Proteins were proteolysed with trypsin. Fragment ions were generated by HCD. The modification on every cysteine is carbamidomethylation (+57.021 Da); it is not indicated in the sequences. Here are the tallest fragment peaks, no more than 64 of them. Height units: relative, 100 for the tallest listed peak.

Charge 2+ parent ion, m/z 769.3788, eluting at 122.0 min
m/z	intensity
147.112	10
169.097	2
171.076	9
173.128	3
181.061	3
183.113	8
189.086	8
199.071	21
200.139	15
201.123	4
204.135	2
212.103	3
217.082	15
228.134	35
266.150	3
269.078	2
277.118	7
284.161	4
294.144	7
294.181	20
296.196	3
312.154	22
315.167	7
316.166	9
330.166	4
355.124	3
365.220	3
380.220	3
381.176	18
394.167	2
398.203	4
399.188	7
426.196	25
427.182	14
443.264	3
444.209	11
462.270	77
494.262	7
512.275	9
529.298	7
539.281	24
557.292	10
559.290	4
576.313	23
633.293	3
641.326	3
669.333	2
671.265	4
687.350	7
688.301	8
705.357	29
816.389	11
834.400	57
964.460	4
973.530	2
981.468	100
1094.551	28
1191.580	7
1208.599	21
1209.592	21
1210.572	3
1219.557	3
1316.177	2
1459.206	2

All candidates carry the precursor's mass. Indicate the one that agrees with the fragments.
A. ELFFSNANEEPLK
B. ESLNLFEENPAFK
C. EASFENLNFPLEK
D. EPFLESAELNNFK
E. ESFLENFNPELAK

Final answer: B, ESLNLFEENPAFK.

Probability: 99%
Peak annotations:
* 147.11 = y1+
* 169.10 = int PA
* 173.13 = int SL-CO
* 183.11 = int SL-H2O
* 189.09 = a2+
* 199.07 = b2-H2O+
* 200.14 = int LN-CO
* 201.12 = int SL
* 212.10 = int NP
* 217.08 = b2+
* 228.13 = int LN
* 277.12 = int FE
* 294.18 = y2+
* 312.15 = b3-H2O+
* 315.17 = int SLN
* 316.17 = int PAF
* 330.17 = b3+
* 365.22 = y3+
* 426.20 = b4-H2O+
* 427.18 = b4-NH3+
* 444.21 = b4+
* 462.27 = y4+
* 529.30 = a5+
* 539.28 = b5-H2O+
* 557.29 = b5+
* 559.29 = y5-NH3+
* 576.31 = y5+
* 687.35 = y6-H2O+
* 705.36 = y6+
* 834.40 = y7+
* 981.47 = y8+
* 1094.55 = y9+
* 1208.60 = y10+